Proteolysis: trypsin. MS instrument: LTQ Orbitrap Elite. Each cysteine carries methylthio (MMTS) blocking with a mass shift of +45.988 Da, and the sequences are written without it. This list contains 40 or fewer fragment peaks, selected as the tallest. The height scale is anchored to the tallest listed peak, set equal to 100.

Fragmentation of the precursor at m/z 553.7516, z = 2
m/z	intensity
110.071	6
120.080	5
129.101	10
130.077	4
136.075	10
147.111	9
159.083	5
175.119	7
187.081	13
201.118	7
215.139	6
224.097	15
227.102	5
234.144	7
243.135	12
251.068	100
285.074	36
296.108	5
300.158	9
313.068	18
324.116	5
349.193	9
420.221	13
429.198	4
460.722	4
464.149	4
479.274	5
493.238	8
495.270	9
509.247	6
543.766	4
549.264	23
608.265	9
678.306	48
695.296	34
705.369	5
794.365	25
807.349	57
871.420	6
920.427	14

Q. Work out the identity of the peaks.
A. y7 = 807.349, y6 = 678.306, y5 = 549.264, y8 = 920.427, y4 = 420.221, b3 = 300.158, y1 = 175.119, y8++ = 460.722, b4 = 429.198

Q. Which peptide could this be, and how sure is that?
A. ADIEEEASSR
ID confidence: confident, 99%

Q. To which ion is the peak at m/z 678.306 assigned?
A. What appears at m/z 678.306 is y6, namely the last 6 residues (EEASSR), charge 1+.

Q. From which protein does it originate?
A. Zinc metalloproteinase (HPBE_LOCUS23140, A0A183GKC3), residues 112 to 121; number of other genes with the same peptide: 2.